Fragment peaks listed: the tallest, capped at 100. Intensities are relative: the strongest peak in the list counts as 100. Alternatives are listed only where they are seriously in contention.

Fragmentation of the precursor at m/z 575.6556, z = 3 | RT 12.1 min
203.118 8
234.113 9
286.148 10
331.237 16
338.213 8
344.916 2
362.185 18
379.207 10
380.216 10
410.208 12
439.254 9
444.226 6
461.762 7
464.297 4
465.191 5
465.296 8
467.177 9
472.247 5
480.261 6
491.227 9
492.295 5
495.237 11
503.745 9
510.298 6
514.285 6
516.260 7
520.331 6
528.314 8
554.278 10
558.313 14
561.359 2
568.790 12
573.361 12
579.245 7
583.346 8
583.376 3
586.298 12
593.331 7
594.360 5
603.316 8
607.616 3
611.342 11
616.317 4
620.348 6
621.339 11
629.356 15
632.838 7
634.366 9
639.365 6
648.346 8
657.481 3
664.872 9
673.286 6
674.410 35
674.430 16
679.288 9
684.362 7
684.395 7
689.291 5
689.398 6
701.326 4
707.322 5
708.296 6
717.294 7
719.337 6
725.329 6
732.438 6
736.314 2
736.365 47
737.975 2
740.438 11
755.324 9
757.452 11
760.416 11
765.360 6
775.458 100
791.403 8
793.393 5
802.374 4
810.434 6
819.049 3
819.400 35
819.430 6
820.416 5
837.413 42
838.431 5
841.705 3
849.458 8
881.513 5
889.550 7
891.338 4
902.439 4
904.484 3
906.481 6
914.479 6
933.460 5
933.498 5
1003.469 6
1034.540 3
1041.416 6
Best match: LQHLEDTLTTELIAK
Match confidence: 99%
Lower-ranked matches: none found
Mods: none
Elemental formula: C76H129N19O26
Calculated mass: 1723.9356 Da
Error: +5.4 ppm
Share of listed intensity explained: 40%
Backbone bonds with an ion: 9 of 14
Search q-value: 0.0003
Neutral mass: 1723.945 Da
Residues whose order the peaks leave open: L1-H3, E11-L12, I13-K15
Peak labels: 331.237: y3+, 362.185: b3-NH3+, 379.207: b3+, 410.208: b7-H2O++, 464.297: a4+, 492.295: b4+, 573.361: y5+, 621.339: b5+, 664.872: y12-H2O++, 674.410: y6+, 719.337: b6-NH3+, 736.365: b6+, 757.452: y7-H2O+, 775.458: y7+, 819.400: b7-H2O+, 837.413: b7+, 933.460: b8-NH3+

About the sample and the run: Proteins were digested with trypsin.